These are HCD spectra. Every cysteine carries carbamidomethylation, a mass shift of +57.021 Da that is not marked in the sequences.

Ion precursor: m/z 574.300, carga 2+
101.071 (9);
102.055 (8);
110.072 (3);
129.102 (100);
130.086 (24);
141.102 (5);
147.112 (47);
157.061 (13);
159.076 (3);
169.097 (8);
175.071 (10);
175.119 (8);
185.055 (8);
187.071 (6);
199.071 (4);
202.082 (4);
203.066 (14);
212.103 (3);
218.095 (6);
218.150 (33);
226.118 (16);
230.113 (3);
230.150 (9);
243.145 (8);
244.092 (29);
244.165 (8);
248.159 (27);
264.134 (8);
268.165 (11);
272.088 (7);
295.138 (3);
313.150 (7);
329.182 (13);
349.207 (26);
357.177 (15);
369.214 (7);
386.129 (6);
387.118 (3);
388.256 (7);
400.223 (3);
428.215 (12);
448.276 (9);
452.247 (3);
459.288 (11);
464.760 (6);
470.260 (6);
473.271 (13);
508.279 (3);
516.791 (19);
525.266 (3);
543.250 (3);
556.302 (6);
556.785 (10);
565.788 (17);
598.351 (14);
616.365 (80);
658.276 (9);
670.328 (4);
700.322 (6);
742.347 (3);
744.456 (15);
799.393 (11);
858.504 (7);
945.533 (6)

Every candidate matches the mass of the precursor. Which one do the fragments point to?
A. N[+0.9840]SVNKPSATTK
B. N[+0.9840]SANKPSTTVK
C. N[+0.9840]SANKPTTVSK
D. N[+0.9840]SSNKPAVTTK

D
The number of matched b and y ions is 8 for A, 7 for B, 5 for C and 13 for D.

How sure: very strong
Identified fragments: 147.11 y(1) +K | 248.16 y(2) +T | 349.21 y(3) +T | 448.28 y(4) +V | 616.37 y(6) +PA | 744.46 y(7) +K | 858.50 y(8) +N | 945.53 y(9) +S | 473.27 y(9)^2+ | 516.79 y(10)^2+ +S | 203.07 b(2) +N[+0.9840]S | 700.32 b(7) | 799.39 b(8) +V | 129.10 y(1)-H2O | 130.09 y(1)-NH3 | 230.15 y(2)-H2O | 598.35 y(6)-H2O | 464.76 y(9)-NH3^2+ | 508.28 y(10)-NH3^2+ | 185.06 b(2)-H2O | 272.09 b(3)-H2O | 386.13 b(4)-H2O | 387.12 b(4)-NH3 | 175.07 a(2) | 565.79 precursor-NH3^2+ | 141.10 int PA-CO | 169.10 int PA | 202.08 int SN | 243.15 int NK | 268.17 int PAV | 369.21 int PAVT | 470.26 int PAVTT